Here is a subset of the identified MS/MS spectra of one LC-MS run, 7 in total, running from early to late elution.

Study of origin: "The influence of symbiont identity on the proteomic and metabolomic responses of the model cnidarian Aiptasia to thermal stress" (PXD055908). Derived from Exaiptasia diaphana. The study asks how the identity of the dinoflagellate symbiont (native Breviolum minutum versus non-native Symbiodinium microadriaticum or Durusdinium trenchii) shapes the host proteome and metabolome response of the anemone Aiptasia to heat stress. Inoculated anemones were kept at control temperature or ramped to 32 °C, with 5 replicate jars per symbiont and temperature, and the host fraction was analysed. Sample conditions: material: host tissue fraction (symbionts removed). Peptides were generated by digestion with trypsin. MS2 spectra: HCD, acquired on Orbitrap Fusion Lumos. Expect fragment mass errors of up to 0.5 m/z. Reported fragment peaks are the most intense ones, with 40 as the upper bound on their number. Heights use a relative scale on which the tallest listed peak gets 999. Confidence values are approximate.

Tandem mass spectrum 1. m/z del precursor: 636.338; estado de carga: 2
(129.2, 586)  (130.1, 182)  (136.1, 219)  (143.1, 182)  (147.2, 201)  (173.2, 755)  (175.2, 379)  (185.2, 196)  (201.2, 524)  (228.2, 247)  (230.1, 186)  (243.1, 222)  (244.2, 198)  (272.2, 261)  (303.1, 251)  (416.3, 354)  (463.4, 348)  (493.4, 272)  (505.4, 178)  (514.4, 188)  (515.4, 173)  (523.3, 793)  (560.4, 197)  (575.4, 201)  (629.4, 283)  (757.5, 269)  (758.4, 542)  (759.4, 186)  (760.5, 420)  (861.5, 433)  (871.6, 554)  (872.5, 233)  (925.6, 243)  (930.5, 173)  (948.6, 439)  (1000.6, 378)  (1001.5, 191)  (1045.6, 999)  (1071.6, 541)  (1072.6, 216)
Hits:
#1 SLAENQNVIQR, 0.99
Identified fragments:
ion	m/z
y1 +R	175.2
y2 +Q	303.1
y3 +I	416.3
y5 +NV	629.4
y6 +Q	757.5
y7 +N	871.6
y8 +E	1000.6
y9 +A	1071.6
b2 +SL	201.2
b3 +A	272.2
a2	173.2
y7 isotope	872.5
y8 isotope	1001.5
y9 isotope	1072.6

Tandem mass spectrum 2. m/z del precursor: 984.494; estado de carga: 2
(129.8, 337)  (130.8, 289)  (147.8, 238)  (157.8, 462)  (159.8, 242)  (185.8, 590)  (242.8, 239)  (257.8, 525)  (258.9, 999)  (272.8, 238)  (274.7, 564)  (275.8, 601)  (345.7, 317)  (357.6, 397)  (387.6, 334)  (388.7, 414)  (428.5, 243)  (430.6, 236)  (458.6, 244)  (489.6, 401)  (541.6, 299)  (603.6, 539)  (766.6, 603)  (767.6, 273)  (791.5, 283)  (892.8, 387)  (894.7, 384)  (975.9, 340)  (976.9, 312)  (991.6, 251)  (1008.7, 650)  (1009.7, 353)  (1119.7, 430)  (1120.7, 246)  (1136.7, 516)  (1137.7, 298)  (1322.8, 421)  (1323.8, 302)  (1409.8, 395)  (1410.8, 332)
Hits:
#1 LASDATSWQNKYNTLQK, 0.99
Identified fragments:
ion	m/z
y3 +LQK	388.7
y4 +T	489.6
y5 +N	603.6
y6 +Y	766.6
y7 +K	894.7
y8 +N	1008.7
y9 +Q	1136.7
y10 +W	1322.8
y11 +S	1409.8
y15^2+	892.8
b5	458.6
y8-17	991.6
b6-18	541.6
a5	430.6
precursor-18^2+	975.9
y6 isotope	767.6
y8 isotope	1009.7
y9 isotope	1137.7
y10 isotope	1323.8
y11 isotope	1410.8

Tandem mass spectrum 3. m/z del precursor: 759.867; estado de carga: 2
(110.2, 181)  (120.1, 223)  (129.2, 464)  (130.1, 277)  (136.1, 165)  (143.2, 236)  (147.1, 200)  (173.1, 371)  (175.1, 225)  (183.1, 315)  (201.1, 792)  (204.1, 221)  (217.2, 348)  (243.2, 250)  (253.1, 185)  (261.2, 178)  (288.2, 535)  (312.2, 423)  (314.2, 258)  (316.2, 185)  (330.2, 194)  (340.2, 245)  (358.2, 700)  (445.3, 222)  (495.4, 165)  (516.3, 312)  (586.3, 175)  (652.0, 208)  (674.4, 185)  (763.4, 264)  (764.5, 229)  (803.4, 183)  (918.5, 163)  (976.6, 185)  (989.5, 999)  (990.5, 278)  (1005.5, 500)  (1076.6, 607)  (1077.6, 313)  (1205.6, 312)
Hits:
#1 AELEASDETVADLR, 0.99
Identified fragments:
ion	m/z
y1 +R	175.1
y2 +L	288.2
y6	674.4
y7 +E	803.4
y8 +D	918.5
y9 +S	1005.5
y10 +A	1076.6
y11 +E	1205.6
b2 +AE	201.1
b3 +L	314.2
b2-18	183.1
a2	173.1
y10 isotope	1077.6

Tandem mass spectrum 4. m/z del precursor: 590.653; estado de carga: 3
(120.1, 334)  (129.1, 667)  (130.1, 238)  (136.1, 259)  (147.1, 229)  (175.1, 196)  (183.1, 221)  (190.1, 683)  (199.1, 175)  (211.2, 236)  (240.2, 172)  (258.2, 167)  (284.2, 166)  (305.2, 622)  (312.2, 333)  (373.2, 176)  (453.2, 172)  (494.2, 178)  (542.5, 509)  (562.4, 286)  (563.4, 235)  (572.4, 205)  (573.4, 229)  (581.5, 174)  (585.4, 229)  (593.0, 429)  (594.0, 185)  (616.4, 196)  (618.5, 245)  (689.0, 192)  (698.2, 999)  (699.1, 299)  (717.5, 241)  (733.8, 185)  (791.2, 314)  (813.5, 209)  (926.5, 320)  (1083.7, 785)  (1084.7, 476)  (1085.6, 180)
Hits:
#1 [Acetyl]-M[Oxidation]DAPLTPELKAELKR, 0.99
Identified fragments:
ion	m/z
y1 +R	175.1
y5	616.4
y8^2+ +ELK	494.2
y9 +P	1083.7
y9^2+	542.5
y10^2+ +T	593.0
y12^2+ +PL	698.2
y13^2+ +A	733.8
y14^2+ +D	791.2
b1 +[Acetyl]-M[Oxidation]	190.1
b2 +D	305.2
y12-18^2+	689.0
y9 isotope	1084.7

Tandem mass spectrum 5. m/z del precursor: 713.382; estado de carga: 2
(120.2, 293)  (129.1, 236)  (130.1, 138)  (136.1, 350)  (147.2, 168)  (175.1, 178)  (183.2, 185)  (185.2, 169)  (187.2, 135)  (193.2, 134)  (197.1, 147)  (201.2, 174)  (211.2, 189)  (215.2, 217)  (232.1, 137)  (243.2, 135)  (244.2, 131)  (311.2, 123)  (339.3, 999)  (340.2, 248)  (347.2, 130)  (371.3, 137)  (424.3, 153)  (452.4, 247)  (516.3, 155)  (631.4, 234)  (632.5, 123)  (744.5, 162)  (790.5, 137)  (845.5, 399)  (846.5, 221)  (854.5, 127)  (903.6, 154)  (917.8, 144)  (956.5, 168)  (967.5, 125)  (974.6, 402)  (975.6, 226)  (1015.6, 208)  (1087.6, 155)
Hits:
#1 [Gln->pyro-Glu]-QVQIETLDQQLK, 0.99
Identified fragments:
ion	m/z
y1 +K	147.2
y4 +QQL	516.3
y5 +D	631.4
y6 +L	744.5
y7 +T	845.5
y8 +E	974.6
y9 +I	1087.6
b2 +[Gln->pyro-Glu]-QV	211.2
b3 +Q	339.3
b4 +I	452.4
y1-18	129.1
y2-17	243.2
y3-17	371.3
y8-18	956.5
b2-18	193.2
a2	183.2
a3	311.2
a4	424.3
y5 isotope	632.5
y7 isotope	846.5
y8 isotope	975.6

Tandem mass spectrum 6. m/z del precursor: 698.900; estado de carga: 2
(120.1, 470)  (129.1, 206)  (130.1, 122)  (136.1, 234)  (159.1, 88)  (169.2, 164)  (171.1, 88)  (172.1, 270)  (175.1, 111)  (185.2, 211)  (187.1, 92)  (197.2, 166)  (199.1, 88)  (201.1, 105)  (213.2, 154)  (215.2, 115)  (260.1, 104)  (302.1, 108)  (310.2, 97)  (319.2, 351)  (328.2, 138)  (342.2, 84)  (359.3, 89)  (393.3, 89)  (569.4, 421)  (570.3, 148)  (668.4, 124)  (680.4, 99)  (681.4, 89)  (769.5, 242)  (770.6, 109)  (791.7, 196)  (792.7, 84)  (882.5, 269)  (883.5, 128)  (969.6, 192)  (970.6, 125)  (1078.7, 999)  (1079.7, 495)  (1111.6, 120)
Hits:
#1 NGFPVLTVPLPSR, 0.99
Identified fragments:
ion	m/z
y1 +R	175.1
y3 +PS	359.3
y5 +PL	569.4
y6 +V	668.4
y7 +T	769.5
y8 +L	882.5
y10 +PV	1078.7
b2 +NG	172.1
b3 +F	319.2
y3-17	342.2
b3-17	302.1
F immonium	120.1
y5 isotope	570.3
y7 isotope	770.6
y8 isotope	883.5
y10 isotope	1079.7

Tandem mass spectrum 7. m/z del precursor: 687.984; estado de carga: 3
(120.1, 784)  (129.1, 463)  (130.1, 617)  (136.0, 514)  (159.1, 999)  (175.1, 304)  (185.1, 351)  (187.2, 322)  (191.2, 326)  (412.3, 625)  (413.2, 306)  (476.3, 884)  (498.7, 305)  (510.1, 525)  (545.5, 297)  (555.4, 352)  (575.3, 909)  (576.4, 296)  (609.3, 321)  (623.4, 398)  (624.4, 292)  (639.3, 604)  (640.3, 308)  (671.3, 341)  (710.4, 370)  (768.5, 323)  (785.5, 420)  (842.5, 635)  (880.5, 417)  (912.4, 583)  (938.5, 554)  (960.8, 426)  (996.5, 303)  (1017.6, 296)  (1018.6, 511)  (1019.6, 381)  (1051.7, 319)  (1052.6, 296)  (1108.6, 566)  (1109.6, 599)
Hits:
#1 KFGFDGLDLDWEYPGM[Oxidation]R, 0.90
Identified fragments:
ion	m/z
y1 +R	175.1
y4 +PGM[Oxidation]	476.3
y5 +Y	639.3
y6 +E	768.5
b8	880.5
b10 +LD	1108.6
b14^2+	842.5
F immonium	120.1
Y immonium	136.0
W immonium	159.1
y5 isotope	640.3